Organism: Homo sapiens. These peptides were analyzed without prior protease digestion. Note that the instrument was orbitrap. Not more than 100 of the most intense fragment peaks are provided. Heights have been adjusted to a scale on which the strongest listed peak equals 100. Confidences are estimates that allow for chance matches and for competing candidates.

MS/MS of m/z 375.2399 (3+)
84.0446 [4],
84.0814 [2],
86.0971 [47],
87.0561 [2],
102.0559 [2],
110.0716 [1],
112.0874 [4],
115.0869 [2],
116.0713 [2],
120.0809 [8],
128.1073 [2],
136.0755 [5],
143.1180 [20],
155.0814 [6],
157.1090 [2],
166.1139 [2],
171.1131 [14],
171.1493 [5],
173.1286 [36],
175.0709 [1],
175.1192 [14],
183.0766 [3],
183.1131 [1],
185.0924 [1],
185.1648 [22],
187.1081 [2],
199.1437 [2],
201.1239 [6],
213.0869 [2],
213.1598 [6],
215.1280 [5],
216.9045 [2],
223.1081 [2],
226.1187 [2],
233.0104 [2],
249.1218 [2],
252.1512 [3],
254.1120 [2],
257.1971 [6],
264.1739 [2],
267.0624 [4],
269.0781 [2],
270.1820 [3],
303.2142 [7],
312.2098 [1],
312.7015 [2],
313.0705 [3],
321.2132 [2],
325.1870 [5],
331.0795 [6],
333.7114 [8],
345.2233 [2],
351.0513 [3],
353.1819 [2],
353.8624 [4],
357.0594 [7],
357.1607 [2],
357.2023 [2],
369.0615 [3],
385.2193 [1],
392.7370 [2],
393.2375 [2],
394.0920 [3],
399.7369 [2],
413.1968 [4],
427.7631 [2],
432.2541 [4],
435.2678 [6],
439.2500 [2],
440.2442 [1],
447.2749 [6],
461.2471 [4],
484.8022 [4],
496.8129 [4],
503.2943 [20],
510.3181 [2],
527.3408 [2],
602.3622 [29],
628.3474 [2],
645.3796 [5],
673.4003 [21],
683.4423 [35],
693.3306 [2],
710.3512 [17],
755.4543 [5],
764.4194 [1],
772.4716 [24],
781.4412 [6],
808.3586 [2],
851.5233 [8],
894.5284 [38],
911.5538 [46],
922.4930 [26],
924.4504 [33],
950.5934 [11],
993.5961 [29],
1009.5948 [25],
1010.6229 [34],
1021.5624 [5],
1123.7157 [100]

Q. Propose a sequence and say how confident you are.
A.
- LVIDRPRVR, confident, 99%

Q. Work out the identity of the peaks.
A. immonium L/I = 86.0971; y7+ = 911.5538; y7-NH3+ = 894.5284; y5+ = 683.4423; y8+ = 1010.6229; y8-NH3+ = 993.5961; a2+ = 185.1648; y1+ = 175.1192; y5-NH3++ = 333.7114; b2+ = 213.1598; y6-NH3+ = 781.4412; y7-H2O++ = 447.2749; y8-H2O++ = 496.8129; immonium R-NH3 = 112.0874; y1-H2O+ = 157.1090; y6++ = 399.7369; y4++ = 264.1739; y4+ = 527.3408; y4-NH3+ = 510.3181; int(IDR) = 385.2193